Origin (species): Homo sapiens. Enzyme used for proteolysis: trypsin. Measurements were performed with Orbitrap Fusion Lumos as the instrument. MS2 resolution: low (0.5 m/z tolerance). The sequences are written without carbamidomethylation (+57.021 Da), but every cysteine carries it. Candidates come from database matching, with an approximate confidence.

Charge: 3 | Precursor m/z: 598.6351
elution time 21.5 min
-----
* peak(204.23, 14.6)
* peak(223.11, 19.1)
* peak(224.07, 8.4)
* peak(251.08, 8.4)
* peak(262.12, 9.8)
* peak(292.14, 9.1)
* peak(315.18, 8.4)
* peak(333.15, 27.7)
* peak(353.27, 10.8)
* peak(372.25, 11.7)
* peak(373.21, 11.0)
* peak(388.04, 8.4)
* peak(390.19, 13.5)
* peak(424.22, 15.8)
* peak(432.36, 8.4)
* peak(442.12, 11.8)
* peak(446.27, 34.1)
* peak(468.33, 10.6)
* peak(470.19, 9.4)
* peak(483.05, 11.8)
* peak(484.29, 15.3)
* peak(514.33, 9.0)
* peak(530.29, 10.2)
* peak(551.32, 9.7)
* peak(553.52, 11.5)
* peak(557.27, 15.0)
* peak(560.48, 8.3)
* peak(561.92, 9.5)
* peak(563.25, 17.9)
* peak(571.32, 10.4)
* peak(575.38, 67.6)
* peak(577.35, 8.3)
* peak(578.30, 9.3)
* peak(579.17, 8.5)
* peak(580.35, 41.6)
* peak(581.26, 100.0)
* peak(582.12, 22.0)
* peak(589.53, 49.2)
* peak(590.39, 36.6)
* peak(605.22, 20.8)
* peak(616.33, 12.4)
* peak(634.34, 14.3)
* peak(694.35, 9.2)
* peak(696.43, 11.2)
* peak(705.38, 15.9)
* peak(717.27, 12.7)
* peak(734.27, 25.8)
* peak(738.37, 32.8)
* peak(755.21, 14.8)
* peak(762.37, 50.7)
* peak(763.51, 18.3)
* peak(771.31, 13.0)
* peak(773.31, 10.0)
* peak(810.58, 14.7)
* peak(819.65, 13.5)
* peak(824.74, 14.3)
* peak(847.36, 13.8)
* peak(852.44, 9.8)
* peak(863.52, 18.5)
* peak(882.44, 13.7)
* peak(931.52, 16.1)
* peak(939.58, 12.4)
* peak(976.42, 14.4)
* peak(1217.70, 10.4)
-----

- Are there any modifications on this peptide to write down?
  The answer is no.

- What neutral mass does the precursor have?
  1792.883 Da. Working: subtract the proton mass 1.00728 from the m/z, then multiply by 3.

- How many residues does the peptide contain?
  17 residues.

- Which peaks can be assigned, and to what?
  262.12 y(2) +DK | 390.19 y(3) +K | 634.34 y(5) +ED | 705.38 y(6) +A | 353.27 y(6)++ | 762.37 y(7) +G | 863.52 y(8) +T | 432.36 y(8)++ | 1217.70 y(12) | 755.21 y(14)++ +YK | 819.65 y(15)++ +E | 577.35 b(5) | 773.31 b(7) +PV | 931.52 b(9) +SA | 581.26 b(12)++ +TGA | 824.74 b(16)++ | 372.25 y(3)-H2O | 616.33 y(5)-H2O | 763.51 y(7) 13C

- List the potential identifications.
  GVEYKPVSATGAEDKDK
Estimated probability: 99%
Other contenders: none in contention

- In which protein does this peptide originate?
  Bifunctional glutamate/proline--tRNA ligase (EPRS1, P07814), residues 947 to 963.

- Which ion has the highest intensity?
  The signal at m/z 581.26 is annotated b(12)++: the first 12 residues (GVEYKPVSATGA), charge 2+.

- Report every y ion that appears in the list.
  y2, y3, y5, y6, y7, y8, y12, y14 and y15.

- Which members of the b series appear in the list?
  b5, b7, b9, b12 and b16.